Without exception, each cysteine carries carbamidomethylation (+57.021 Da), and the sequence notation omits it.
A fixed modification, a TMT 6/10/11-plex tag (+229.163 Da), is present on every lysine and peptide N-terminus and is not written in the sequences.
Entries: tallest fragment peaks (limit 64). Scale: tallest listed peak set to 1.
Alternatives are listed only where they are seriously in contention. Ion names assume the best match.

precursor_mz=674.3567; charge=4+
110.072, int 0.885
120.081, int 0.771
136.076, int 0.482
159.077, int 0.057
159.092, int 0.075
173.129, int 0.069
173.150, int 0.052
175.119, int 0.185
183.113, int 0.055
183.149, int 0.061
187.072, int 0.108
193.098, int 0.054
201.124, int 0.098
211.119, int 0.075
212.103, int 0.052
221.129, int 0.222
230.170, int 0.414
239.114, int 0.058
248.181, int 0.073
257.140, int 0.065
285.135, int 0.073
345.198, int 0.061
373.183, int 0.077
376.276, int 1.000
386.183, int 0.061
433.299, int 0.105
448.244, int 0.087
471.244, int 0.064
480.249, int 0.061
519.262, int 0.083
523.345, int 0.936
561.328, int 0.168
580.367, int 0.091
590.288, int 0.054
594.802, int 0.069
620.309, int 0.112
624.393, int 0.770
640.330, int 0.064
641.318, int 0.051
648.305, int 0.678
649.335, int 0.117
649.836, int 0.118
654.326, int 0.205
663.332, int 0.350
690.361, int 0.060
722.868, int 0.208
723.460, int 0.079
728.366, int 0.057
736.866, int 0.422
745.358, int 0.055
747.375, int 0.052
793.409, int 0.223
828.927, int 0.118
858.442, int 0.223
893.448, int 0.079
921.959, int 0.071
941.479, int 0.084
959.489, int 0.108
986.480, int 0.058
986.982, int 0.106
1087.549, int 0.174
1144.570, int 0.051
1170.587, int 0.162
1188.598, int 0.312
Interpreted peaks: 376.276 is y1 +K, 523.345 is y2 +F, 624.393 is y3 +T, 723.460 is y4 +V, 345.198 is b1 +D, 519.262 is b3 +SS, 648.305 is b4 +E, 745.358 is b5 +P, 858.442 is b6 +L, 959.489 is b7 +T, 1087.549 is b8 +Q, 1188.598 is b9 +T, 663.332 is b10++ +H, 736.866 is b11++ +F, 793.409 is b12++ +I, 828.927 is b13++ +A, 893.448 is b14++ +E, 921.959 is b15++ +G, 986.480 is b16++ +E, 941.479 is b7-H2O, 1170.587 is b9-H2O, 654.326 is b10-H2O++, 620.309 is a4, 159.077 is EG-CO internal, 173.129 is VT-CO internal, 183.113 is VT-H2O internal, 187.072 is EG internal, 201.124 is VT internal, 211.119 is TH-CO internal, 239.114 is TH internal, 257.140 is HF-CO internal, 285.135 is HF internal, 386.183 is THF internal, 110.072 is Imm-H, 120.081 is Imm-F, 230.170 is tag ion, 986.982 is b16++ isotope
Best match: DSSEPLTQTHFIAEGEVTFK [0.99]
Formula: C115[13C]8H190N26[15N]2O39; Calculated monoisotopic mass: 2693.3954 Da; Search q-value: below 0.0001; Protein's organism: Drosophila melanogaster

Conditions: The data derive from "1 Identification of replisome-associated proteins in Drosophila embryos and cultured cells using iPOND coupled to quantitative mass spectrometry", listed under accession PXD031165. Origin (species): Drosophila melanogaster. Recorded for this sample: extract: iPOND streptavidin pull-down of EdU-labelled nascent chromatin; multiplexed conditions: EdU pulse and thymidine chase replicates. Proteins were proteolysed with trypsin. Fragmentation method: HCD.